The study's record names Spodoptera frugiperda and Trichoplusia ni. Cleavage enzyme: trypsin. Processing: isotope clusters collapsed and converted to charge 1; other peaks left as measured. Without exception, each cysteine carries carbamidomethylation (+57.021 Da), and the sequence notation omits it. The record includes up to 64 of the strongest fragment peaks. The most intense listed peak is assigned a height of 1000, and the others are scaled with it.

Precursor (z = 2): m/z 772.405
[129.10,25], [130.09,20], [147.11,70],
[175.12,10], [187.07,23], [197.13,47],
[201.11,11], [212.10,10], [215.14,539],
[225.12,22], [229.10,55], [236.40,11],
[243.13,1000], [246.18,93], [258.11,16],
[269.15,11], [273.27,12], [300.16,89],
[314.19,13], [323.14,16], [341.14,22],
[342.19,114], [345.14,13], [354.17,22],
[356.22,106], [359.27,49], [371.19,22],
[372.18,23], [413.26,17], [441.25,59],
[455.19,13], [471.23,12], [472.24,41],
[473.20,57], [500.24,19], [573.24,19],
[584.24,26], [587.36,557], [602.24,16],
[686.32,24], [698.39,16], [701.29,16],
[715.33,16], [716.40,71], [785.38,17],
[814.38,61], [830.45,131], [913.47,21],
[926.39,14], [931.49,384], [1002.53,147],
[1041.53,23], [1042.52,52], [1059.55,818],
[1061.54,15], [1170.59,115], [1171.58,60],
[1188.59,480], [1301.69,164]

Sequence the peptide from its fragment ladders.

The precursor appears at m/z 772.405 with charge 2+; its neutral mass is 1542.795 Da.

y ladder, read from the C-terminal end, beginning with water plus a proton (19.018):
y1 147.11: +128.09 = K
y2 246.18: +99.07 = V
y3 359.27: +113.09 = L/I
y5 587.36: +228.09 = a gap (could be M + P, or N + N, in either order)
y6 716.40: +129.04 = E
y7 830.45: +114.05 = N
y8 931.49: +101.04 = T
y9 1002.53: +71.04 = A
y10 1059.55: +57.02 = G
y11 1188.59: +129.04 = E
y12 1301.69: +113.10 = L/I
End of the y ladder to MH+: 242.11 = a gap (could be E + L/I, or N + Q, in either order)

b series, read from the N-terminus, starting from a proton (1.007):
b2 243.13: +242.12 = a gap (could be E + L/I, or K + N, in either order)
b3 356.22: +113.09 = L/I

So far the sequence reads [242.12 Da]LEGATNE[228.09 Da]LVK, with masses in place of the unread parts. Each L may be isoleucine.

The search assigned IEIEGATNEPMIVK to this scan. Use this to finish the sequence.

IE weighs 242.127, for the gap of 242.12.
PM weighs 228.093, for the gap of 228.09.
The whole peptide comes to 1542.796 Da, against 1542.795 measured.

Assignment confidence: 0.99
Assigned peaks: 129.10 -> y1-H2O+; 130.09 -> y1-NH3+; 147.11 -> y1+; 187.07 -> internal-EG; 201.11 -> internal-PM-CO; 215.14 -> a2+; 225.12 -> b2-H2O+; 229.10 -> internal-PM; 243.13 -> b2+; 246.18 -> y2+; 258.11 -> internal-EGA; 300.16 -> internal-IEG; 323.14 -> internal-NEP-H2O; 341.14 -> internal-NEP; 342.19 -> internal-PMI; 345.14 -> internal-TNE; 354.17 -> internal-EIE-H2O; 356.22 -> b3+; 359.27 -> y3+; 371.19 -> internal-IEGA; 372.18 -> internal-EIE; 441.25 -> internal-PMIV; 587.36 -> y5+; 698.39 -> y6-H2O+; 716.40 -> y6+; 830.45 -> y7+; 931.49 -> y8+; 1002.53 -> y9+; 1041.53 -> y10-H2O+; 1042.52 -> y10-NH3+; 1059.55 -> y10+; 1170.59 -> y11-H2O+; 1171.58 -> y11-NH3+; 1188.59 -> y11+; 1301.69 -> y12+